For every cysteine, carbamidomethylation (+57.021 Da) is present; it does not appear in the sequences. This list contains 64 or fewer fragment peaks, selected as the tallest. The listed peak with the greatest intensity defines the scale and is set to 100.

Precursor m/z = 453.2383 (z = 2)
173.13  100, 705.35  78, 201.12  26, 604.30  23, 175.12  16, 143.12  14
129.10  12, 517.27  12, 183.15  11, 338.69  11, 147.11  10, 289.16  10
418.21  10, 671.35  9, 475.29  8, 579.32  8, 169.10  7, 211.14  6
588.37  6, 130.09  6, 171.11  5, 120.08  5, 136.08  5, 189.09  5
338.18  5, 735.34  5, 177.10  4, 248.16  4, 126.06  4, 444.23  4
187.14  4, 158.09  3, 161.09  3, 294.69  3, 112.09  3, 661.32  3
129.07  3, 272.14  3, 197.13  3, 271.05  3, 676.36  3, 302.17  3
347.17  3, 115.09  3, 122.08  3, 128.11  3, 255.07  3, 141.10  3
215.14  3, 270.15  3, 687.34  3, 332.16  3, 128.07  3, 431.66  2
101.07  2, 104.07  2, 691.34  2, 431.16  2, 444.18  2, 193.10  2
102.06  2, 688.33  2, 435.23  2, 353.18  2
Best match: SITSVENR
Conf.: secure
Mods: none | Formula: C36H64N12O15 | Matched intensity: 61% | Bond coverage: 6 of 7 | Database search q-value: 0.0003 | Observed mass: 904.462 Da | Residues the ladder does not order: S1-I2
Peak assignments:
imm. E	102.06
imm. R-NH3	112.09
y1-NH3	158.09
TS-CO internal	161.09
a2	173.13
y1	175.12
IT-CO internal	187.14
TS internal	189.09
IT-H2O internal	197.13
b2	201.12
IT internal	215.14
y2-NH3	272.14
y2	289.16
b3	302.17
y6 2+	353.18
y3	418.21
prec-H2O 2+	444.23
y4	517.27
y5	604.30
y6-H2O	687.34
y6-NH3	688.33
y6	705.35

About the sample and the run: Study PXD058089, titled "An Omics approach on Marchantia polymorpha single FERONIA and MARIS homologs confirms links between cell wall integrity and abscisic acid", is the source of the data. The sample originates from Marchantia polymorpha. Sample details: run type: fraction series; material: thallus with rhizoids; pooled conditions: Tak-1, Tak-2, Mpfer-1, Mpmri-1; extract: strong cation exchange fractionation; fraction: SCX fraction 6. The proteins underwent trypsin digestion. Instrument and fragmentation method: Q Exactive Plus, HCD.